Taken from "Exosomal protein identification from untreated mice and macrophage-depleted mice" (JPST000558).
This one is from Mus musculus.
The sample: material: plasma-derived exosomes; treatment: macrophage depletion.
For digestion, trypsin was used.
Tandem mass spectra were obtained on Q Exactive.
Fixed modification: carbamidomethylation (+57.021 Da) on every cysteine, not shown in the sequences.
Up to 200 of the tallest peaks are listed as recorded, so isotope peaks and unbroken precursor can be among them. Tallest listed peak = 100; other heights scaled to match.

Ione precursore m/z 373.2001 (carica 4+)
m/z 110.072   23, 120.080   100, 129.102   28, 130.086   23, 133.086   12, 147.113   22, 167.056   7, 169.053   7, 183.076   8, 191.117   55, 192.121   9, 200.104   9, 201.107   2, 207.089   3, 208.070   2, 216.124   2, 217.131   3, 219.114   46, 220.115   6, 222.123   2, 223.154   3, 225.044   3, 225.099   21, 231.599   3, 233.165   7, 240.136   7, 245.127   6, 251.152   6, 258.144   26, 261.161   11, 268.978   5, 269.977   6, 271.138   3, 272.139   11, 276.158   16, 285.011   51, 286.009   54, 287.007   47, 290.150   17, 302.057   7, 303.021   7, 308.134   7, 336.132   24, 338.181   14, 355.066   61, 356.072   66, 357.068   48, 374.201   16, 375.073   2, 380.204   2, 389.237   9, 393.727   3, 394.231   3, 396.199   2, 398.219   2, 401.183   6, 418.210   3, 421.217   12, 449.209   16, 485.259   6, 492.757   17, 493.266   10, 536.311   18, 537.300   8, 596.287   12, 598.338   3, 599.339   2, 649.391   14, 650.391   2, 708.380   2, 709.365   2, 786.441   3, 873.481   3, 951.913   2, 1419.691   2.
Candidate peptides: {"AFAQAQSHIFIEK": "almost certain"}
Modified residues: none | Monoisotopic mass: 1488.7725 Da | Precursor error: -0.8 ppm | Matched intensity: 44% | Cleavages seen: 10 of 12 | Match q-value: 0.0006 | Measured neutral mass: 1488.771 Da | Order not fixed by the main ion series: A1-F2, A5-Q6
Peak labels:
| m/z | ion |
|---|---|
| 147.11 | y1 |
| 276.16 | y2 |
| 389.24 | y3 |
| 536.31 | y4 |
| 649.39 | y5 |
| 786.44 | y6 |
| 393.73 | y6^2 |
| 873.48 | y7 |
| 219.11 | b2 |
| 290.15 | b3 |
| 418.21 | b4 |
| 129.10 | y1-H2O |
| 130.09 | y1-NH3 |
| 258.14 | y2-H2O |
| 492.76 | y8-NH3^2 |
| 272.14 | b3-H2O |
| 401.18 | b4-NH3 |
| 191.12 | a2 |
| 271.14 | int AQA |
| 338.18 | int SHI |
| 398.22 | int HIF |
| 110.07 | imm H |
| 120.08 | imm F |
| 192.12 | a2 isotope |
| 394.23 | y6^2 isotope |
| 650.39 | y5 isotope |